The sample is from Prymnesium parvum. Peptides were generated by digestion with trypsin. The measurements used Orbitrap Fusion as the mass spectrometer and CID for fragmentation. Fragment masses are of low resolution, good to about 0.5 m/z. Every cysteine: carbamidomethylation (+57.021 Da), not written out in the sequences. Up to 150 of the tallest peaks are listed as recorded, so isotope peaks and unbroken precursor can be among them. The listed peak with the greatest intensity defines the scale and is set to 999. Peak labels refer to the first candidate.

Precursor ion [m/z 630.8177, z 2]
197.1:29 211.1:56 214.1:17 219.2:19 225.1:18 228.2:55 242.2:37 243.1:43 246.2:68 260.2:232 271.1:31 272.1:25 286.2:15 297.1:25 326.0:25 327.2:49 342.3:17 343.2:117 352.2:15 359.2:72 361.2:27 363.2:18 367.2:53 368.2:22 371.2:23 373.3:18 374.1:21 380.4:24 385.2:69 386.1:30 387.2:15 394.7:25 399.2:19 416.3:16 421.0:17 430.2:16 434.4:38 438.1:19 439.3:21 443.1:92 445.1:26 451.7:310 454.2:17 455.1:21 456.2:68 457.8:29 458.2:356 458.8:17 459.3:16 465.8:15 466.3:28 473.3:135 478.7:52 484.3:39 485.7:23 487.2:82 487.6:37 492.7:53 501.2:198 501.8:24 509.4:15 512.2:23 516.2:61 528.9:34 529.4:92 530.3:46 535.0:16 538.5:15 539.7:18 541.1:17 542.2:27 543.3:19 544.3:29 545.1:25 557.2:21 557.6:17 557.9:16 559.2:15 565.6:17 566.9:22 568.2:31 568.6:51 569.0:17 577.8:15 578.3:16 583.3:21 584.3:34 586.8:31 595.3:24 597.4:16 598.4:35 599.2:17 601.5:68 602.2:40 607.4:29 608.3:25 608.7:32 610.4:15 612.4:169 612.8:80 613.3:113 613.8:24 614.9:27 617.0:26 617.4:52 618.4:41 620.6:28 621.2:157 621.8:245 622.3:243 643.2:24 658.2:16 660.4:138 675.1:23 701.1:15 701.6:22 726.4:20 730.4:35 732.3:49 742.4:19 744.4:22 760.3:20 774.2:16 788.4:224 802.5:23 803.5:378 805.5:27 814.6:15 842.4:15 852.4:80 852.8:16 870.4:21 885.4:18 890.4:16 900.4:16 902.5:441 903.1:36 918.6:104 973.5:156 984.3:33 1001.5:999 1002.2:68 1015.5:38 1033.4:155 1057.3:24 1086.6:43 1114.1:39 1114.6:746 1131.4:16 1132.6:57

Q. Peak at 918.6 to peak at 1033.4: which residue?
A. Here the gap is 114.8, a match for aspartate (D) with its residue mass of 115.0.

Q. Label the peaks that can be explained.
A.
1001.5 → b9+
1114.6 → b10+
902.5 → b8+
803.5 → y7+
458.2 → b4+
451.7 → b8++
621.8 → precursor-H2O++
260.2 → y2+
788.4 → b7+
973.5 → a9+
1033.4 → y9+
660.4 → b6+
473.3 → y4+
343.2 → b3+
918.6 → y8+
529.4 → b5+
359.2 → y3+
601.5 → y5+
211.1 → b2-NH3+
228.2 → b2+
1015.5 → y9-H2O+
242.2 → y2-H2O+
584.3 → y5-NH3+
512.2 → b5-NH3+

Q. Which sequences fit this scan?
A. ARDDAMQNVLK (very high)

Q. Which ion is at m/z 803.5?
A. At m/z 803.5 the ion is y7+, which denotes the last 7 residues (AMQNVLK), charge 1+.

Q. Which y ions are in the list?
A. y2, y3, y4, y5, y7, y8 and y9.